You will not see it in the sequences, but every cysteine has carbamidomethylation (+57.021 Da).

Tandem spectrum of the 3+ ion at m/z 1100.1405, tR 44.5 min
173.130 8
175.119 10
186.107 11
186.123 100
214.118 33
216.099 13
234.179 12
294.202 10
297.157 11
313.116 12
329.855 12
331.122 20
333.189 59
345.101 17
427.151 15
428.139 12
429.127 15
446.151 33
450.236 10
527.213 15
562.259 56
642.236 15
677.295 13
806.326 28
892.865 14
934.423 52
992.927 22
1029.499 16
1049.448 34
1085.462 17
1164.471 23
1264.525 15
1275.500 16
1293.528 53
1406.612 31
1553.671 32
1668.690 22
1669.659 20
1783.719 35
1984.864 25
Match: NVTNDDINNESVSIDDFLEDDKEDNDTGR (prob. 0.99)
Chemical formula: C132H204N38O61
Monoisotopic mass: 3297.4029 Da
Share of listed intensity explained: 78%
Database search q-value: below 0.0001
Protein match: Conserved oligomeric Golgi complex subunit 8 (COG8, Q04632)
Location: 115-143
Stretches of unproven order: N1-V2, T3-E10, S11-I14, N25-D26, T27-G28
Explained peaks:
- 175.12: y1
- 186.12: a2
- 214.12: b2
- 216.10: y4-NH3++
- 297.16: b3-H2O
- 313.12: int TND-H2O
- 331.12: int TND
- 333.19: y3
- 345.10: int NDD
- 446.15: int TNDD
- 527.21: b5-NH3
- 562.26: y5
- 642.24: b6-NH3
- 677.30: y6
- 806.33: y7
- 934.42: y8
- 1049.45: y9
- 1085.46: y19++
- 1164.47: y10
- 1275.50: y11-H2O
- 1293.53: y11
- 1406.61: y12
- 1553.67: y13
- 1668.69: y14
- 1783.72: y15

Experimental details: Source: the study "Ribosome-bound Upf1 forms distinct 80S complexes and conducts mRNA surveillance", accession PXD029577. Organism: Saccharomyces cerevisiae. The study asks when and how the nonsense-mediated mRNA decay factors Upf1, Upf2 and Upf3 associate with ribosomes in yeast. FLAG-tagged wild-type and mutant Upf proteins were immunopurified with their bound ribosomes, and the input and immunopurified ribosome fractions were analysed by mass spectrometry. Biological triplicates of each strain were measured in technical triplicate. Experimental condition: method: Orbitrap Fusion Lumos, C-terminal FLAG tag dataset. Peptides were produced with trypsin as the protease.